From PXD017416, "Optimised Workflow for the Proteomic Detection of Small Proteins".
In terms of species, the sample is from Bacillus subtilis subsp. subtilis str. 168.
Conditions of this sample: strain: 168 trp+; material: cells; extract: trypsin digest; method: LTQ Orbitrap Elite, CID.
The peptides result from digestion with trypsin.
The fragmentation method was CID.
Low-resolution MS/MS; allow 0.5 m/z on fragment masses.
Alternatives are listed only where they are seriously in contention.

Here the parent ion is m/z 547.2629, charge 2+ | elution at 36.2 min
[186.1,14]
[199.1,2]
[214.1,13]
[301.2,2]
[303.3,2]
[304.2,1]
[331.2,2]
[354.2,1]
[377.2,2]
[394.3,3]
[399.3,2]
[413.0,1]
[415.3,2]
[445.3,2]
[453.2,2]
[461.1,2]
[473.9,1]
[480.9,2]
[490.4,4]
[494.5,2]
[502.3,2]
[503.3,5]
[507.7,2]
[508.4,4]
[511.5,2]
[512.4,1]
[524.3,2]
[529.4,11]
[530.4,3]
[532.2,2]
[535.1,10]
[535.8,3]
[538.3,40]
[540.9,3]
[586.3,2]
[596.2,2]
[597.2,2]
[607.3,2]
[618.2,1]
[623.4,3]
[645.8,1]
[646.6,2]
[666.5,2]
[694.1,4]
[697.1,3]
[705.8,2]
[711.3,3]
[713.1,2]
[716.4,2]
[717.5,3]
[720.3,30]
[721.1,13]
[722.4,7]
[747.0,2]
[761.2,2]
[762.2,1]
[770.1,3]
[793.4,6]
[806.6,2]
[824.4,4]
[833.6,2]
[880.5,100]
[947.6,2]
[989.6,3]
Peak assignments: y3 = 377.2, y4 = 508.4, y6 = 722.4, y7 = 793.4, y8 = 880.5, b2 = 214.1, b7 = 717.5, a2 = 186.1, precursor-H2O++ = 538.3
Shortlist:
  NVSADVMTEK, secure, 99%
Modifications: none | Monoisotopic mass: 1092.5121 Da | Species: Bacillus subtilis | Specificity: one end was not made by the enzyme | Residues whose order the peaks leave open: N1-V2, D5-V6, T8-K10